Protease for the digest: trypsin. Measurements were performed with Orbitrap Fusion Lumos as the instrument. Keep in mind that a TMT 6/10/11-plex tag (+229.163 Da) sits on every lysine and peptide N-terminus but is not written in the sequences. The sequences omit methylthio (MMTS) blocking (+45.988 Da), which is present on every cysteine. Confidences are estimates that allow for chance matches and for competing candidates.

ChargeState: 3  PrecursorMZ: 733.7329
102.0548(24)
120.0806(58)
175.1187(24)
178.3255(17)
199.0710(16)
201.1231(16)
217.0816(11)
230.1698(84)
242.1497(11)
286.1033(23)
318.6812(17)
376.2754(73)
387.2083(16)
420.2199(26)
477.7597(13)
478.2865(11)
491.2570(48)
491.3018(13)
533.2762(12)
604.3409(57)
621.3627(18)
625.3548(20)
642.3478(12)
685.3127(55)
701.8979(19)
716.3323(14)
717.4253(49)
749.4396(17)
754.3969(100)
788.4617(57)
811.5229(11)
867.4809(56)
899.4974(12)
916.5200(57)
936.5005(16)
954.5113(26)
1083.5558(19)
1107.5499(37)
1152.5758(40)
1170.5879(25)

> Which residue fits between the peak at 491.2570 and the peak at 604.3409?
The match is leucine or isoleucine (L/I): gap 113.0839, residue mass 113.0841.

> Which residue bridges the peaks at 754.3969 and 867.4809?
The spacing comes out at 113.0840. That corresponds to leucine or isoleucine (L/I), residue mass 113.0841.

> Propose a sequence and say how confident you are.
FTFELSESLQAILASSAR (confidence 99%)

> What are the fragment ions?
102.0548,E immonium
120.0806,F immonium
175.1187,y1
199.0710,internal SE-H2O
201.1231,internal LS
217.0816,internal SE
230.1698,cleaved tag
242.1497,internal LQ
420.2199,y4
478.2865,b2
491.2570,y5
604.3409,y6
625.3548,b3
717.4253,y7
754.3969,b4
788.4617,y8
867.4809,b5
899.4974,y9-NH3
916.5200,y9
936.5005,b6-H2O
954.5113,b6
1083.5558,b7
1152.5758,b8-H2O
1170.5879,b8

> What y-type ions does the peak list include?
y1, y4, y5, y6, y7, y8 and y9.

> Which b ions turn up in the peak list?
b2, b3, b4, b5, b6, b7 and b8.

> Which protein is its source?
Myozenin-3 (Myoz3, Q8R4E4), residues 62 to 79.

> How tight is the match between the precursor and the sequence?
The deviation from the calculated m/z of 733.7335 is -0.8 ppm.